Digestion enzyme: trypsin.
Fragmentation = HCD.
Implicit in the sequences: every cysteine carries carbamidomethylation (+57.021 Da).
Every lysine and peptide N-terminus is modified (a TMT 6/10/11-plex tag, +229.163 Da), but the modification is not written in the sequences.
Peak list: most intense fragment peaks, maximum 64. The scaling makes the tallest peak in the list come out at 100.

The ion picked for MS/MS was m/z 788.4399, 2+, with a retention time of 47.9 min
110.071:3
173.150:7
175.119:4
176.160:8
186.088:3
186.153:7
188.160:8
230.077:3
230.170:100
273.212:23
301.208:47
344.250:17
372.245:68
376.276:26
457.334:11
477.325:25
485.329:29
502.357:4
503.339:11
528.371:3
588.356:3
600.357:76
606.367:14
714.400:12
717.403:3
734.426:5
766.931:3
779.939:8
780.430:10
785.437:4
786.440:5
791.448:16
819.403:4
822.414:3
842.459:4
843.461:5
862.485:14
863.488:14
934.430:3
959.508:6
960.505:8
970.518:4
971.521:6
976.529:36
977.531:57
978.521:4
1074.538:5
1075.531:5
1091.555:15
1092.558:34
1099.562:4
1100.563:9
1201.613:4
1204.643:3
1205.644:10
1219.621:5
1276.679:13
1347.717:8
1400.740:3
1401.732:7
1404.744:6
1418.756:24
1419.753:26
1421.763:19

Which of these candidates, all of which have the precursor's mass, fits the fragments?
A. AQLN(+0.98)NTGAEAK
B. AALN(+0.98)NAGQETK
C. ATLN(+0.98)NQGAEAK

B

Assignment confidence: 99%
Assigned peaks: 186.09 = int(NA), 230.08 = int(N(+0.98)N), 230.17 = intact tag, 273.21 = a1, 301.21 = b1, 344.25 = a2, 372.25 = b2, 376.28 = y1, 457.33 = a3, 477.33 = y2, 485.33 = b3, 588.36 = y3-H2O, 600.36 = b4, 606.37 = y3, 714.40 = b5, 717.40 = y4-NH3, 734.43 = y4, 785.44 = b6, 786.44 = b6 iso1, 791.45 = y5, 842.46 = b7, 862.49 = y6, 863.49 = y6 iso1, 959.51 = y7-NH3, 960.51 = y7-NH3 iso1, 970.52 = b8, 976.53 = y7, 1074.54 = y8-NH3, 1091.56 = y8, 1099.56 = b9, 1204.64 = y9